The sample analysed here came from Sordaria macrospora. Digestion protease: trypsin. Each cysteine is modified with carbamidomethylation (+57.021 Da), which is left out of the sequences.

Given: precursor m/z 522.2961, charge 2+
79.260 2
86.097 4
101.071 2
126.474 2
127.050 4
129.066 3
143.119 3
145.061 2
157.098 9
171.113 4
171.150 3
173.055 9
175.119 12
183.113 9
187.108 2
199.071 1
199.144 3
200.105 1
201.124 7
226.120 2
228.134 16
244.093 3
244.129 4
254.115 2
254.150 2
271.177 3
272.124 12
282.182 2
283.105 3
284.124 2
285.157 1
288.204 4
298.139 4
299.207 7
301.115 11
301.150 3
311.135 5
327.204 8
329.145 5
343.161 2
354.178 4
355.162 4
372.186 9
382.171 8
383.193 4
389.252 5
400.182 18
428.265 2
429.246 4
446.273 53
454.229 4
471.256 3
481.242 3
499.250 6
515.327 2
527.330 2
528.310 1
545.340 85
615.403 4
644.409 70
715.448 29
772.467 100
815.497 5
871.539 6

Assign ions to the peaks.
y1+: 175.119
y2+: 288.204
y3+: 389.252
y4+: 446.273
y5+: 545.340
y6+: 644.409
y7+: 715.448
y8+: 772.467
y9+: 871.539
b2+: 173.055
b3+: 272.124
b4+: 329.145
b5+: 400.182
b6+: 499.250
y2-NH3+: 271.177
y4-H2O+: 428.265
y4-NH3+: 429.246
y5-H2O+: 527.330
y5-NH3+: 528.310
b3-H2O+: 254.115
b4-H2O+: 311.135
b5-H2O+: 382.171
b6-H2O+: 481.242
a2+: 145.061
a3+: 244.129
a4+: 301.150
a5+: 372.186
a6+: 471.256
int(GA-CO): 101.071
int(GA): 129.066
int(AV-CO): 143.119
int(VG): 157.098
int(AV): 171.113
int(VV-CO): 171.150
int(VV): 199.144
int(VGA): 228.134
int(VGAV): 327.204
int(DVGA): 343.161
imm L/I: 86.097

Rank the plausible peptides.
GDVGAVVGTIR 99%

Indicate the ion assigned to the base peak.
The ion y8+ accounts for m/z 772.467: the last 8 residues (GAVVGTIR), charge 1+.

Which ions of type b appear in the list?
b2, b3, b4, b5 and b6.

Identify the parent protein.
Aldehyde dehydrogenase (SMACR_08869, A0A8S8ZEQ2), residues 118 to 128.